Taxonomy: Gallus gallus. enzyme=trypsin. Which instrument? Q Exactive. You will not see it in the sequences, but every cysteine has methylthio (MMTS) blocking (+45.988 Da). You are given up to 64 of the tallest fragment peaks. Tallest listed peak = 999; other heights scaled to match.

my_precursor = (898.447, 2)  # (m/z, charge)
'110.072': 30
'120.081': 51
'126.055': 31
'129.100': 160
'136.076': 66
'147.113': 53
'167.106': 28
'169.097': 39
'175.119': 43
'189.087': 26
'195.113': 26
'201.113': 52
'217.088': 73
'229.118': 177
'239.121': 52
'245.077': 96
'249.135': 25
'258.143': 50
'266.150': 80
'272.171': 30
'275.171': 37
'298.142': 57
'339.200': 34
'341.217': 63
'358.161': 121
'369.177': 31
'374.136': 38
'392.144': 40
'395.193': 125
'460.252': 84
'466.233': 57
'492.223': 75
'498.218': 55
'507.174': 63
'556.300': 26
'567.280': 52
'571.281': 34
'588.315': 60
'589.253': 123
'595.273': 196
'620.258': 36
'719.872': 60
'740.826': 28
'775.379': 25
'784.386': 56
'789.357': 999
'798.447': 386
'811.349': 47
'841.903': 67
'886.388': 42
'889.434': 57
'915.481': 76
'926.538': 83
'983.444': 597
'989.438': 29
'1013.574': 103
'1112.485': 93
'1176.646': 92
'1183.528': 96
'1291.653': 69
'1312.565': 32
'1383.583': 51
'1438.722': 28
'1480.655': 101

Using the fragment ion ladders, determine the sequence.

The precursor sits at m/z 898.447 with charge 2+, so the neutral mass is 1794.879 Da.

y series, read from the C-terminus, beginning at water plus a proton (19.018):
y1 147.113: +128.095 = K
y2 275.171: +128.058 = Q
y4 460.252: +185.081 = a gap that could be A + N, or G + Q
y5 588.315: +128.063 = Q
y7 798.447: +210.132 = a gap that could be L/I + P
y8 926.538: +128.091 = K
y9 1013.574: +87.036 = S
y10 1176.646: +163.072 = Y
y11 1291.653: +115.007 = D
y12 1438.722: +147.069 = F
Beyond the last y ion, up to the whole peptide (MH+): 357.16 = unidentified residues

Beginning at a proton (1.007), read the b ions from the N-terminus:
b2 229.118: +228.111 = a gap that could be D + L/I, or E + V, or M + P
b3 358.161: +129.043 = E
b5 620.258: +262.097 = a gap that could be C(+45.99) + L/I, or D + F, or M + M

These singly charged ions give only part of the sequence: {228.111}EFDYSK{210.132}Q{185.081}QK.

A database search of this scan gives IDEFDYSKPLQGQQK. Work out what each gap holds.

Gap 228.111 -> ID (228.111)
Gap 210.132 -> PL (210.137)
Gap 185.081 -> GQ (185.080)
The peptide's calculated mass is 1794.879 Da.

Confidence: 0.99
Fragment ions: 120.081 [F immonium], 136.076 [Y immonium], 147.113 [y1], 229.118 [b2], 258.143 [y2-NH3], 275.171 [y2], 339.200 [int(PLQ)], 358.161 [b3], 374.136 [int(DEF-H2O)], 392.144 [int(DEF)], 460.252 [y4], 507.174 [int(DEFD)], 571.281 [y5-NH3], 588.315 [y5], 620.258 [b5], 719.872 [y12++], 775.379 [y13-H2O++], 784.386 [y13++], 798.447 [y7], 841.903 [y14++], 889.434 [prec-H2O++], 926.538 [y8], 1013.574 [y9], 1176.646 [y10], 1291.653 [y11], 1438.722 [y12]